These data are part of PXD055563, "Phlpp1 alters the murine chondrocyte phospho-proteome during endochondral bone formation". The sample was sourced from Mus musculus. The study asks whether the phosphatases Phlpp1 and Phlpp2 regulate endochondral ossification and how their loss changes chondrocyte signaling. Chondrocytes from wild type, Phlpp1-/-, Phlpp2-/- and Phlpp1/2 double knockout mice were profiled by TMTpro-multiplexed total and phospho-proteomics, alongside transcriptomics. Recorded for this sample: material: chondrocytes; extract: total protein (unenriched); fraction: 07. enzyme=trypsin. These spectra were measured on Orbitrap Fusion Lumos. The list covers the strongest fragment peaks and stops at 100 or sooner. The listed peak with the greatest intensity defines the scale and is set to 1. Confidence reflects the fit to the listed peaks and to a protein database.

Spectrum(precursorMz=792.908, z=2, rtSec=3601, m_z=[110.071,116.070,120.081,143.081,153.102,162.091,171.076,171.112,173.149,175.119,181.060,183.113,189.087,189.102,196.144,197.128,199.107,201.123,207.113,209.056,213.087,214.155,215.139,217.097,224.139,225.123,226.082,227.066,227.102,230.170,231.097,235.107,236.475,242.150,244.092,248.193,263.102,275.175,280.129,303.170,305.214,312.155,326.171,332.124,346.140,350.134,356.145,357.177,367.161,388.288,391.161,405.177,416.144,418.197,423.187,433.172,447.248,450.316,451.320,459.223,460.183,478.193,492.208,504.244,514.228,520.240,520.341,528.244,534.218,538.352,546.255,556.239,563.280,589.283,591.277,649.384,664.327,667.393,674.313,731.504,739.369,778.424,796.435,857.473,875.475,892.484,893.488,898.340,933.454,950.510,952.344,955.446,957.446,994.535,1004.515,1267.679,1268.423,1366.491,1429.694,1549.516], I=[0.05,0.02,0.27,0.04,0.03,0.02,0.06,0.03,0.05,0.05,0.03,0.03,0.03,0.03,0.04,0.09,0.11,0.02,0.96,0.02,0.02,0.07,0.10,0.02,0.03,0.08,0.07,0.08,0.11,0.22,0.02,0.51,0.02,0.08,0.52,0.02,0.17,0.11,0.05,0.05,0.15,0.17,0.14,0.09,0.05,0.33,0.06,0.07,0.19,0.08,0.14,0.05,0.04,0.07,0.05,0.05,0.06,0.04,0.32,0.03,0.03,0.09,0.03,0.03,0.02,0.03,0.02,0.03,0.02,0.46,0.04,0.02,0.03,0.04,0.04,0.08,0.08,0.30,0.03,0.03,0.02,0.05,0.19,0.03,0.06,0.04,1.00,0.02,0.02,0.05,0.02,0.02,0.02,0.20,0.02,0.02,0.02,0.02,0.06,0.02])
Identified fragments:
120.081,imm F
171.112,int TP-CO
197.128,int LT-H2O
199.107,int TP
207.113,a2
214.155,int QL-CO
215.139,int LT
217.097,b2-H2O
227.102,int PE
235.107,b2
242.150,int QL
244.092,int DQ
263.102,int FD
305.214,intact tag
332.124,b3-H2O
350.134,b3
356.145,int PEE
357.177,int DQL
391.161,int FDQ
447.248,y5^2+
451.320,y1
460.183,b4-H2O
478.193,b4
504.244,int FDQL
520.341,y2-H2O
538.352,y2
563.280,a5
591.277,b5
649.384,y3-H2O
667.393,y3
674.313,b6-H2O
778.424,y4-H2O
796.435,y4
875.475,y5-H2O
893.488,y5
994.535,y6
Candidate sequences:
1) SFDQLTPEESK[TMTpro]: confident, 99%
Mods: a TMTpro tag on K11
Chemical formula: C63[13C]7H110N14[15N]2O25
Matched intensity: 70%
Bonds covered: 9 of 10
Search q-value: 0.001
Stretches of unproven order: S1-F2